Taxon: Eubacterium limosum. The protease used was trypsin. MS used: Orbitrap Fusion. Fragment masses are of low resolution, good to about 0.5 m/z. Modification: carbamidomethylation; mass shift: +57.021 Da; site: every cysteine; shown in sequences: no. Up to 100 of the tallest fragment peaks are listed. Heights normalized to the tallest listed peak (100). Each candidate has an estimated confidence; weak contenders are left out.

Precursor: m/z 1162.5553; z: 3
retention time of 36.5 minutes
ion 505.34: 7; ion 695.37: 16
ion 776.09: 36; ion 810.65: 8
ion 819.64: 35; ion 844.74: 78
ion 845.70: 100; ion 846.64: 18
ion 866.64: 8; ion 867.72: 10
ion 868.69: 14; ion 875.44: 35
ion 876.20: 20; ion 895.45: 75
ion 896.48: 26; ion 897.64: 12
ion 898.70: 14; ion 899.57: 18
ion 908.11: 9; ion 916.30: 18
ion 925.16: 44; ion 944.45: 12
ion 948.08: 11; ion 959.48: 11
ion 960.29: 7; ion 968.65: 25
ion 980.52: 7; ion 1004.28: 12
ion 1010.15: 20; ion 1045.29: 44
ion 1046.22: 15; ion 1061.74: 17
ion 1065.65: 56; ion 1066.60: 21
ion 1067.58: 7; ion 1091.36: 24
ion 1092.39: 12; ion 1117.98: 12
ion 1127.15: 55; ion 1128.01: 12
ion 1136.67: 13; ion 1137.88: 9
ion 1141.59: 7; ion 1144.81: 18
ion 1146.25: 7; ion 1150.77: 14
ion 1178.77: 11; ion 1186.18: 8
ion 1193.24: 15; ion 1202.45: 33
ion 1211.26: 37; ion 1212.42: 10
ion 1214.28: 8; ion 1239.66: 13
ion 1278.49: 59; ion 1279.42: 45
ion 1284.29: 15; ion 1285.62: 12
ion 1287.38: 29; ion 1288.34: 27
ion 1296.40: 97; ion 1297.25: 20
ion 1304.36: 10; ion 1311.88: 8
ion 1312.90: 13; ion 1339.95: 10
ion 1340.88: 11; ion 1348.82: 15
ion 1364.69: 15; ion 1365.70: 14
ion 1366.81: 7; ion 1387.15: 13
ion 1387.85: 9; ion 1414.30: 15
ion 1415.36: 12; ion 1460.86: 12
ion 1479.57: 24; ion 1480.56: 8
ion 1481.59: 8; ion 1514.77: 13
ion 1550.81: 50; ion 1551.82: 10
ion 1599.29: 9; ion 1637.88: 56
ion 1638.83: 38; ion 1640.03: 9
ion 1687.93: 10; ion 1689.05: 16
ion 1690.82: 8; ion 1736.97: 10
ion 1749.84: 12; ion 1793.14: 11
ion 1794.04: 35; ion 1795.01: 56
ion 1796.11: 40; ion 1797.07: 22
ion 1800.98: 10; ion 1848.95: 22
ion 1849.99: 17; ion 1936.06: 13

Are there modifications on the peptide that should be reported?
No modifications to list.

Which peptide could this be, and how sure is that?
{"GAVGEAFGHYFDIDGNVVSPSSTIGISIENYNR": 0.99}

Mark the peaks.
1296.40 b_26++; 895.45 y_7; 1065.65 y_9; 1637.88 y_15; 1550.81 y_14; 925.16 b_18++; 1638.83 y_15 M+1; 1211.26 b_24++; 776.09 y_14++; 875.44 b_17++; 819.64 y_15++; 1287.38 b_26-H2O++; 896.48 y_7 M+1; 968.65 b_19++; 1479.57 b_14; 1848.95 b_18; 1066.60 y_9 M+1; 1061.74 y_20++; 1849.99 b_18 M+1; 695.37 y_5; 1364.69 b_13; 1365.70 b_13 M+1; 1136.67 b_11; 1239.66 b_25++; 1117.98 y_21++; 1749.84 b_17; 1460.86 b_29++; 1004.28 y_19++; 1178.77 y_10; 959.48 b_19-H2O++; 1339.95 b_27++; 1551.82 y_14 M+1; 1736.97 y_16; 1599.29 b_31++; 1480.56 b_14 M+1; 866.64 b_17-H2O++

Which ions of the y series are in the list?
y5, y7, y9, y10, y14, y15, y16, y19, y20 and y21.

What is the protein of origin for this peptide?
Sugar-binding domain-containing protein (PTZ04_14505, A0ABT5UR84), residues 285 to 317 (not unique: other genes encoding it, 2).

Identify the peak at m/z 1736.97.
The peak at m/z 1736.97 is the ion y_16, which here means the last 16 residues (VSPSSTIGISIENYNR), charge 1+.

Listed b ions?
b11, b13, b14, b17, b18, b19, b24, b25, b26, b27, b29 and b31.